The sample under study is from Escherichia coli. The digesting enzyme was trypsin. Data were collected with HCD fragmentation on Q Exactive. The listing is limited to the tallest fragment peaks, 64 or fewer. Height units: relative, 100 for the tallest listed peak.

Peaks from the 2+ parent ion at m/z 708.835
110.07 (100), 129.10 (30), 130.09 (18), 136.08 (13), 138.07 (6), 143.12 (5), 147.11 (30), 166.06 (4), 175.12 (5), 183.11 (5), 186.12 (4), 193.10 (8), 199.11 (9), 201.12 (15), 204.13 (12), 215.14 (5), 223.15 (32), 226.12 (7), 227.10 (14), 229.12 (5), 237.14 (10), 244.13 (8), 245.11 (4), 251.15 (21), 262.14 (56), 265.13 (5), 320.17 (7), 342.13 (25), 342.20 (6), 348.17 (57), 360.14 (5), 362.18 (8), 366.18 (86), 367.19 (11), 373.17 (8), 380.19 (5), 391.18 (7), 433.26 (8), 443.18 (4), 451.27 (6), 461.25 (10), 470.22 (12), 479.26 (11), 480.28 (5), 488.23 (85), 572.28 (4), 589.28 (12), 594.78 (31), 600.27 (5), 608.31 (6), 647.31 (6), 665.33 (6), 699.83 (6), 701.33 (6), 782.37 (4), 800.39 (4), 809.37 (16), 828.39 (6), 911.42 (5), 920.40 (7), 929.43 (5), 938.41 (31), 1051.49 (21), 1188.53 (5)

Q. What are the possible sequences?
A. {"EVHIEGYTPEDK": 0.99}

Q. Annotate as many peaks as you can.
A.
110.07	Imm-H
129.10	y1-H2O
130.09	y1-NH3
136.08	Imm-Y
147.11	y1
199.11	internal TP
201.12	a2
223.15	internal HI-CO
227.10	internal PE
229.12	b2
237.14	internal VH
244.13	y2-H2O
245.11	y2-NH3
251.15	internal HI
262.14	y2
342.13	internal PED
348.17	b3-H2O
362.18	internal HIE-H2O
366.18	b3
373.17	y3-H2O
380.19	internal HIE
391.18	y3
443.18	internal TPED
451.27	a4
461.25	b4-H2O
470.22	y4-H2O
479.26	b4
488.23	y4
589.28	y5
594.78	y10++
608.31	b5
647.31	b6-H2O
665.33	b6
699.83	parent-H2O++
809.37	y7
828.39	b7
920.40	y8-H2O
938.41	y8
1051.49	y9

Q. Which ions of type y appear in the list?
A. y1, y2, y3, y4, y5, y7, y8, y9 and y10.

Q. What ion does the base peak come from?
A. The peak at m/z 110.07 comes from Imm-H, that is, the immonium ion of histidine.

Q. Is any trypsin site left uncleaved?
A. No, none.